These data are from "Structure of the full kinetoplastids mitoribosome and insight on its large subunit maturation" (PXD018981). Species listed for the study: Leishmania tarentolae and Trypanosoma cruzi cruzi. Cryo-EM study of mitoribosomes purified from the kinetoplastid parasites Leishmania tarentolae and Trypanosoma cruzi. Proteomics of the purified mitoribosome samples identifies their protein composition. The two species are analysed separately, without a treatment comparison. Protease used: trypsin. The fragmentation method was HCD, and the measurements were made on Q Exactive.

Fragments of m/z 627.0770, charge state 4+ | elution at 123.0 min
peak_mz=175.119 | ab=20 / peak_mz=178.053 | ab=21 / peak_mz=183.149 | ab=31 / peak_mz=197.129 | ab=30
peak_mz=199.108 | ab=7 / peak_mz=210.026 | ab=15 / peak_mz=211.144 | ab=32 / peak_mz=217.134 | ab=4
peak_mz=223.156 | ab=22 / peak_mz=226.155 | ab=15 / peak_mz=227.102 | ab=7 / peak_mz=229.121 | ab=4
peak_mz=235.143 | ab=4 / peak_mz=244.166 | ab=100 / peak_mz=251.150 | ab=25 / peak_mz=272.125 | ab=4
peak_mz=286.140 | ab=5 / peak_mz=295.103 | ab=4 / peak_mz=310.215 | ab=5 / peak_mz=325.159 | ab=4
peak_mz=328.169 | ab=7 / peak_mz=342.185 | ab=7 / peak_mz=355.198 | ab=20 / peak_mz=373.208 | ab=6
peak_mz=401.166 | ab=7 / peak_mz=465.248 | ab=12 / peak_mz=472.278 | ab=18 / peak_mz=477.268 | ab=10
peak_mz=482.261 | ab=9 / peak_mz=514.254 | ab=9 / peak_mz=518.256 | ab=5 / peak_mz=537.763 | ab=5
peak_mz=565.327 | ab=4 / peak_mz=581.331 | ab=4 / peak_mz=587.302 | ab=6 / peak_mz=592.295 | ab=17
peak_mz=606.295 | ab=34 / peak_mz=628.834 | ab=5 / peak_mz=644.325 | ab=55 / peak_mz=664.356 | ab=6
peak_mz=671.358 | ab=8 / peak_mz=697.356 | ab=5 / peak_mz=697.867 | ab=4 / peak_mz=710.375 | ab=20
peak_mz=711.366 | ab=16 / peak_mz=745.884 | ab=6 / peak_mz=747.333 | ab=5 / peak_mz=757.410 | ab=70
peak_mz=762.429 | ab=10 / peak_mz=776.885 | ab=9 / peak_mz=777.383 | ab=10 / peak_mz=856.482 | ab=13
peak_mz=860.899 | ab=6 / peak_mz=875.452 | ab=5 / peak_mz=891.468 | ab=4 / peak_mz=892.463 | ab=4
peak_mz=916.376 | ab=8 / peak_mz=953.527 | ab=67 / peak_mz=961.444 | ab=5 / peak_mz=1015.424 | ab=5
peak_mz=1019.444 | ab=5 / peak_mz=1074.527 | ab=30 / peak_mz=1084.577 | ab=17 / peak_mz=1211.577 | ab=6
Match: HLHREWSQHPLMPVLGDVEPK
Certainty: confident
Other contenders: none in contention
Modifications: none; Calculated mass: 2504.2747 Da; Share of listed intensity explained: 76%; Order taken from the database: H1-L2, H3-Q8, P10-L11, P20-K21
Fragment assignments: 183.15 -> int PL-CO; 197.13 -> int PV; 199.11 -> int EP-CO; 211.14 -> int PL; 223.16 -> a2; 226.16 -> y2-H2O; 227.10 -> int EP; 229.12 -> int VE; 244.17 -> y2; 251.15 -> b2; 272.13 -> int GDV; 286.14 -> int LGD; 310.22 -> int PVL; 328.17 -> b5-H2O^2; 342.19 -> int PLM; 355.20 -> y3-H2O; 373.21 -> y3; 401.17 -> int GDVE; 472.28 -> y4; 477.27 -> y9^2; 482.26 -> int PVLGD; 518.26 -> b12^3; 537.76 -> b8^2; 581.33 -> int PVLGDV; 587.30 -> y5; 606.30 -> b9^2; 644.33 -> y6; 711.37 -> b11^2; 757.41 -> y7; 776.89 -> b12^2; 777.38 -> b12^2+i; 856.48 -> y8; 953.53 -> y9; 1074.53 -> b8; 1084.58 -> y10; 1211.58 -> b9